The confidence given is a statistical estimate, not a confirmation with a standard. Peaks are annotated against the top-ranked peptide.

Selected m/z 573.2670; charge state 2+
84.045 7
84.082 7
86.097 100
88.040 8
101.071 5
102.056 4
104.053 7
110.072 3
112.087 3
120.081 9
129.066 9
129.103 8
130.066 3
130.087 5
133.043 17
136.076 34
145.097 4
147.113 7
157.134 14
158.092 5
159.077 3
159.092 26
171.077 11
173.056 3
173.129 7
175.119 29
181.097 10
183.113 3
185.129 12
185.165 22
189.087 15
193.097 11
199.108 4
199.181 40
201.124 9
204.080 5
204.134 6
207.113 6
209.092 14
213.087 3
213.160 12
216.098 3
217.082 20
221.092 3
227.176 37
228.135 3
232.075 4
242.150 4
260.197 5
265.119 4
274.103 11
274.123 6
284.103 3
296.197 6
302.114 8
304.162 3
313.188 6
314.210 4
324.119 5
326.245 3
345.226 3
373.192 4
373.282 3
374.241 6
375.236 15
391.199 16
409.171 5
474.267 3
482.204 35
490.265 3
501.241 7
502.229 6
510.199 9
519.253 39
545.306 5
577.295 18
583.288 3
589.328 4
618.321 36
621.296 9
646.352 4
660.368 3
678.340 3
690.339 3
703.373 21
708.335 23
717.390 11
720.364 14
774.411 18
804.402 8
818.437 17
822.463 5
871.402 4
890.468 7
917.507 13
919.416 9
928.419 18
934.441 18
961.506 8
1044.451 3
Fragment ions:
- y4, 519.253
- y5, 618.321
- y1, 175.119
- immonium W, 159.092
- b2-H2O, 209.092
- b4-H2O, 510.199
- immonium D, 88.040
- y6, 804.402
- immonium E-H2O, 84.045
- y4-H2O, 501.241
- y4-NH3, 502.229
- y1-NH3, 158.092
- b3-H2O, 324.119
- immonium Q, 101.071
- a1, 102.056
- a2, 199.108
- y2, 304.162
- immonium R-NH3, 112.087
Putative peptide: EPDWVQSER - 0.99
Modifications: none; Calculated monoisotopic mass: 1144.5149 Da; Error: +4.0 ppm; Explained intensity: 20%; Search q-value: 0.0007
Likely co-fragmented peptide: ILVTGASQGIGK, 2+, precursor 572.34. Ions: y1 147.113, y2 204.134, b2 227.176, b3 326.245, y4 374.241, y6 589.328, y7 660.368, y8 717.390, y9 818.437, y10 917.507

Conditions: For digestion, trypsin was used. Ions fragmented via HCD.